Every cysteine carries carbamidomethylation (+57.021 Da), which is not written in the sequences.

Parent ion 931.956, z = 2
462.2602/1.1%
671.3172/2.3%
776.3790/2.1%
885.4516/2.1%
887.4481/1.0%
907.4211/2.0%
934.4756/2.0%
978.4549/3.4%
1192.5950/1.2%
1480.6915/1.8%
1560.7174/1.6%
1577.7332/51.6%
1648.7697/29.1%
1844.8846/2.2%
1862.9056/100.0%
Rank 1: TIAPCQK(hib)AMQDAEVSK (highly likely, 90%)
Molecular formula: C77H131N21O28S2
Matched intensity: 97%
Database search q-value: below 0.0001
Source protein: Stress-70 protein, mitochondrial (Hspa9, P38647)
Position in protein: 362-377
Organism: Mus musculus
Fragment ions:
462.2602/1.1% y4
671.3172/2.3% b6
776.3790/2.1% y7
885.4516/2.1% b7
887.4481/1.0% ?
907.4211/2.0% y8
934.4756/2.0% ?
978.4549/3.4% y9
1192.5950/1.2% y10
1480.6915/1.8% y12
1560.7174/1.6% y13-NH3
1577.7332/51.6% y13
1648.7697/29.1% y14
1844.8846/2.2% ?
1862.9056/100.0% prec

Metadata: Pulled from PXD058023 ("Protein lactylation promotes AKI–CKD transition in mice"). The origin of the sample is Mus musculus. Sample details: material: kidney. Digestion of the proteins employed trypsin. Instrument for these spectra: timsTOF Pro. The software merged each recognised isotope cluster into one peak at charge 1.